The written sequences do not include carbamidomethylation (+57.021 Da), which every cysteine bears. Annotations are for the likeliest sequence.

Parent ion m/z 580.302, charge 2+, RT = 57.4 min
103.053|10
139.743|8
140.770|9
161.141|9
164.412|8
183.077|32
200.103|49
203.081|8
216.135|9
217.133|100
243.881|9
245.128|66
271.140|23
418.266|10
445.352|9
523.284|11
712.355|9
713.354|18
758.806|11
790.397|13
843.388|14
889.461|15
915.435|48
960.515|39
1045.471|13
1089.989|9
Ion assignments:
183.077 → b2-NH3
200.103 → b2
216.135 → y2-H2O
271.140 → b3
418.266 → y4
790.397 → y7
889.461 → y8
Best match: AQAVENELASK
Assignment confidence: 90%
PTMs: none | Chemical formula: C48H82N14O19 | Calculated mass: 1158.5881 Da | Intensity explained: 27% | Bond coverage: 4 of 10 | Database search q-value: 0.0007 | Source protein: Uncharacterized protein (PHYPA_017777, A0A2K1JN23) | Residues: 133-143

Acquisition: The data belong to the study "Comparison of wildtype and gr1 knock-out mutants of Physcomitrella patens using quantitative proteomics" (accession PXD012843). The analysed material came from Physcomitrium patens. Recorded for this sample: material: protonema; treatment: low light; mixed genotypes: wild type background (plastid roGFP2 sensor line) and gr1 knockout. Proteolysis was carried out with trypsin. Spectra were acquired by HCD fragmentation; the instrument was Q Exactive.